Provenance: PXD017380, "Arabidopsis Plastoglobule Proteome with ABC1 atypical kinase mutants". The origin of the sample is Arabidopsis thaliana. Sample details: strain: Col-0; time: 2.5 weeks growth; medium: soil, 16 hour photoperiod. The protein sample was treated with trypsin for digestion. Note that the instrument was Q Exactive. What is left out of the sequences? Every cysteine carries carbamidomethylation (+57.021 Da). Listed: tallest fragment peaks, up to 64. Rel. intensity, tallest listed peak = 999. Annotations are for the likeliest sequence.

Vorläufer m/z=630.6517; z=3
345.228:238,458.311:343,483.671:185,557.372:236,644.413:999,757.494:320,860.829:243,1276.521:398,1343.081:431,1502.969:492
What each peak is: 345.228 = y3; 458.311 = y4; 557.372 = y5; 644.413 = y6; 757.494 = y7
Leading candidate: EATESYMSYALSVLLGR
Match probability: 90%
Modifications: none
Elemental formula: C83H132N20O28S
Calculated monoisotopic mass: 1888.9241 Da
Intensity explained: 55%
Cleavages seen: 5 of 16
Precursor neutral mass: 1888.933 Da
Order not fixed by the main ion series: E1-A10, L15-R17